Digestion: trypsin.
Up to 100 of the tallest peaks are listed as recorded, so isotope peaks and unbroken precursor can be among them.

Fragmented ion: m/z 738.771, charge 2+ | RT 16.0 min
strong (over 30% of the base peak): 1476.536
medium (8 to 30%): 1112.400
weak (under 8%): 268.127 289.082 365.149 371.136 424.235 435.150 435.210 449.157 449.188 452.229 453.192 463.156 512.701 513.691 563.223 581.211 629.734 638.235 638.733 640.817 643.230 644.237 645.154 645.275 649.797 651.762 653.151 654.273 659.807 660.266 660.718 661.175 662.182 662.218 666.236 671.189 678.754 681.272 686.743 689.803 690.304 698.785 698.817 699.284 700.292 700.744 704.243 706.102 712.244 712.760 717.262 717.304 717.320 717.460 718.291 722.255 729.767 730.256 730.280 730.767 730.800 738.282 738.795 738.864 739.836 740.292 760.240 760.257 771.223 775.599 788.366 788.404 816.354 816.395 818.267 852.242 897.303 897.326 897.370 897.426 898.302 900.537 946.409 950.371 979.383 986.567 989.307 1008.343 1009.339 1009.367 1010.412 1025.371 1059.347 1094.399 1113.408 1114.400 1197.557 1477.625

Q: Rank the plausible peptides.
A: {"SNYSQHVY(ph)Y(ph)R": "99%"}

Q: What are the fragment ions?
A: 365.149 -> b3, 435.150 -> b4-NH3, 449.157 -> y5 2+, 638.235 -> y8 2+, 638.733 -> y8 2+ 13C, 661.175 -> y3, 662.182 -> y3 13C, 686.743 -> y9-NH3 2+, 717.304 -> b6, 729.767 -> p-H2O 2+, 730.256 -> p-NH3 2+, 760.240 -> y4, 788.366 -> a7, 816.354 -> b7, 897.303 -> y5, 1008.343 -> y6-NH3, 1009.339 -> y6-NH3 13C, 1025.371 -> y6, 1094.399 -> y7-H2O, 1112.400 -> y7, 1113.408 -> y7 13C, 1476.536 -> p

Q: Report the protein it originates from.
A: Zinc finger protein Rlf (RLF, Q13129), residues 1459 to 1468.

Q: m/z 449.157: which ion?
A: mz=449.157; ion=y5 2+; description=the last 5 residues (HVYYR), charge 2+

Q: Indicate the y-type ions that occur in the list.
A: y3, y4, y5, y6, y7 and y8.

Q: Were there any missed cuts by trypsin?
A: None were missed.